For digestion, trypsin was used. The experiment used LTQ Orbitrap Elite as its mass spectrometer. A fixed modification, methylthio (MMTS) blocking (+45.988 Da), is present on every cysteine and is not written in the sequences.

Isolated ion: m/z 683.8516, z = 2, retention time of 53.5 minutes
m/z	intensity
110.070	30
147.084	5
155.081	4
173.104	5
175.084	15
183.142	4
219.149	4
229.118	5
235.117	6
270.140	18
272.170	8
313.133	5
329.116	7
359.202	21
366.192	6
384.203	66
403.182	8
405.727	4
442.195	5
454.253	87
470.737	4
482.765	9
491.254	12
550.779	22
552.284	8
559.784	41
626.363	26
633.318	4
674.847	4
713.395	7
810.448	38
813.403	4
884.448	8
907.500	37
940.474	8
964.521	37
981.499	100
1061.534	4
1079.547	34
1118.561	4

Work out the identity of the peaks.
GP internal 155.081, ID internal 229.118, y2 272.170, y3 359.202, b4 403.182, y8++ 405.727, b5-H2O 442.195, y9++ 454.253, y10++ 482.765, y6 626.363, p-H2O++ 674.847, y7 713.395, y8 810.448, y9 907.500, y10 964.521, y11-H2O 1061.534, y11 1079.547

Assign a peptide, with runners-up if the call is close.
1. SSIDGPPSPAVSPR - firm, 99%

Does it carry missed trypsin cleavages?
No missed cleavages.